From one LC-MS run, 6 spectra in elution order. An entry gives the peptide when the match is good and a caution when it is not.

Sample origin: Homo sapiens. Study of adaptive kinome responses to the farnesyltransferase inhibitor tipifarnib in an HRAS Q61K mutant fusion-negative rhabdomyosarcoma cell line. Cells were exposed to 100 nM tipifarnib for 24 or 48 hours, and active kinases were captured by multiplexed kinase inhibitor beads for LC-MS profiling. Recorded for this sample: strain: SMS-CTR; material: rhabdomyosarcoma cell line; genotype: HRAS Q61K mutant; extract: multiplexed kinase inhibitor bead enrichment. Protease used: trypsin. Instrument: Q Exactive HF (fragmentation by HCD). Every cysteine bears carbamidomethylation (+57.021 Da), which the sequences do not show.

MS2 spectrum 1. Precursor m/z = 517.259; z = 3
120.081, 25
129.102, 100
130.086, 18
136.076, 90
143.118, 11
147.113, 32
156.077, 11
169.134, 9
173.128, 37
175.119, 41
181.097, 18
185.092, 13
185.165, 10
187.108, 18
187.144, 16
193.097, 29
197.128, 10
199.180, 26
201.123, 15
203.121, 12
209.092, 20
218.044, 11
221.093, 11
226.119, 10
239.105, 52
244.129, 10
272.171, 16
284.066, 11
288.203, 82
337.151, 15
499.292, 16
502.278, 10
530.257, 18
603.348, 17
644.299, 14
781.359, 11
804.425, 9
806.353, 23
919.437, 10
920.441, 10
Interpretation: EPQTTVIHNPDGNK (good, 90%)
Peak annotations: y1-H2O at 129.10, y1-NH3 at 130.09, y1 at 147.11, b2-H2O at 209.09, y2-NH3 at 244.13, b3-H2O at 337.15, y5 at 530.26, y6 at 644.30, y7 at 781.36

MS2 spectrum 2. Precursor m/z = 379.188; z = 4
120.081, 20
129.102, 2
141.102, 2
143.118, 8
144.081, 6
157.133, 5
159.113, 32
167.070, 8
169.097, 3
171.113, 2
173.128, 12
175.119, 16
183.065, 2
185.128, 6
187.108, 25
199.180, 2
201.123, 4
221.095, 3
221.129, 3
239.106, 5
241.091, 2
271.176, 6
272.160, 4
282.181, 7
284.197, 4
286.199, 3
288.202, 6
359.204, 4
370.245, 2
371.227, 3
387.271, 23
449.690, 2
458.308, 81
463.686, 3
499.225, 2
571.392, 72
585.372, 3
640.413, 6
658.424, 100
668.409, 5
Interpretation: unassigned

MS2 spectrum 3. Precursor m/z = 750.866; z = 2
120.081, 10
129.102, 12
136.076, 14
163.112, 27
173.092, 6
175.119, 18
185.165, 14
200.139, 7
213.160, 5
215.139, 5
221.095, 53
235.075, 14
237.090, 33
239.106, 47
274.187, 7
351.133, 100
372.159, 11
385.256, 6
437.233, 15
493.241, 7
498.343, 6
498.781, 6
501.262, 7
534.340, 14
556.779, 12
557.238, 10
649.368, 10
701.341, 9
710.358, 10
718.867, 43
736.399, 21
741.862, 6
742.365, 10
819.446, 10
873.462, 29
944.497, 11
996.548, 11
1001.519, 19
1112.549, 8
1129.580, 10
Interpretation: [-17.0265]-QIM[+15.9949]QGAHSDFIVR (firm, 99%)
Peak annotations: Imm-F at 120.08, y1 at 175.12, y2 at 274.19, b3 at 372.16, y7++ at 437.23, b5-CH4SO at 493.24, y9++ at 501.26, y4 at 534.34, y10-NH3++ at 556.78, b5 at 557.24, y5 at 649.37, b7-CH4SO at 701.34, precursor-CH4SO++ at 718.87, y6 at 736.40, precursor-H2O++ at 741.86, precursor-H2O++ iso1 at 742.37, y7 at 873.46, y8 at 944.50, y9 at 1001.52, y10-NH3 at 1112.55, y10 at 1129.58

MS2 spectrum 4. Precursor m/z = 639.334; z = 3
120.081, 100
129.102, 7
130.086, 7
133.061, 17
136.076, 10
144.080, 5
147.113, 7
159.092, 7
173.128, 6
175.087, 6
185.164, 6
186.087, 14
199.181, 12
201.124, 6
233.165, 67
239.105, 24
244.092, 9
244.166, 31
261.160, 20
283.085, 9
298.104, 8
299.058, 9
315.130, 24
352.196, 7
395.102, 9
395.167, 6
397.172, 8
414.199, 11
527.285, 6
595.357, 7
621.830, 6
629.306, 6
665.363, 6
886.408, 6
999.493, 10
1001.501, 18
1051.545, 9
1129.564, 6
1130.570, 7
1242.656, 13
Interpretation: FLANEVLQENYTHLPK (good, 90%)
Peak annotations: Imm-F at 120.08, y1-H2O at 129.10, y1-NH3 at 130.09, Imm-Y at 136.08, y1 at 147.11, AN internal at 186.09, a2 at 233.17, NE internal at 244.09, y2 at 244.17, b2 at 261.16, ANE internal at 315.13, THL internal at 352.20, ANEV internal at 414.20, y5 at 595.36, y10++ at 621.83, y8 at 1001.50, y9 at 1129.56, y9 iso1 at 1130.57, y10 at 1242.66

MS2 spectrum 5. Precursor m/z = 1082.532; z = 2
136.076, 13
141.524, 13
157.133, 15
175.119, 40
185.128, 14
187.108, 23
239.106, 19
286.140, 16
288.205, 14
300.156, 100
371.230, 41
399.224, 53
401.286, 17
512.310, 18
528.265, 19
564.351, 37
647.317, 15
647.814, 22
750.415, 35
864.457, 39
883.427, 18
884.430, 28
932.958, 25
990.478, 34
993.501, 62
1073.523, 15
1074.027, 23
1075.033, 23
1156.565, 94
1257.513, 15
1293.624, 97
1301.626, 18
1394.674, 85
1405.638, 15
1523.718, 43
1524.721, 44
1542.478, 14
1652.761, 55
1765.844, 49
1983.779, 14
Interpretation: LADVLEETHYENGEYIIR (firm, 99%)
Peak annotations: Imm-Y at 136.08, a2 at 157.13, y1 at 175.12, b2 at 185.13, ADV internal at 286.14, y2 at 288.21, b3 at 300.16, a4 at 371.23, b4 at 399.22, y3 at 401.29, b5 at 512.31, y4 at 564.35, y10++ at 647.32, y10++ iso1 at 647.81, y6 at 750.42, y7 at 864.46, y14++ at 883.43, y15++ at 932.96, y16++ at 990.48, y8 at 993.50, precursor-H2O++ at 1073.52, precursor-NH3++ at 1074.03, y9 at 1156.57, y10 at 1293.62, y11 at 1394.67, y12 at 1523.72, y12 iso1 at 1524.72, y13 at 1652.76, y14 at 1765.84

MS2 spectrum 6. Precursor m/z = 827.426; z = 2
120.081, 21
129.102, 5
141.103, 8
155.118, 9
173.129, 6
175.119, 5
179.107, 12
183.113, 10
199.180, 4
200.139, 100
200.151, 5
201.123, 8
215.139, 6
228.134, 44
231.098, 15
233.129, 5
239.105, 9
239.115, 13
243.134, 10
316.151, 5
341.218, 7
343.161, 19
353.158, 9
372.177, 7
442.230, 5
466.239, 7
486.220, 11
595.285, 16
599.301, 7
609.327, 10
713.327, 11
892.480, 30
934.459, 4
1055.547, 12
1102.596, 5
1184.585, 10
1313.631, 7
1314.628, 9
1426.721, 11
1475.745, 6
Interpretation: NILEEYPSVSDIFK (good, 90%)
Peak annotations: Imm-F at 120.08, y1-H2O at 129.10, a2 at 200.14, LE-CO internal at 215.14, b2 at 228.13, LE internal at 243.13, SDI internal at 316.15, b3 at 341.22, LEE internal at 372.18, PSVSD internal at 486.22, b5 at 599.30, y5 at 609.33, y8 at 892.48, y9 at 1055.55, y10 at 1184.59, y11 at 1313.63, y11 iso1 at 1314.63, y12 at 1426.72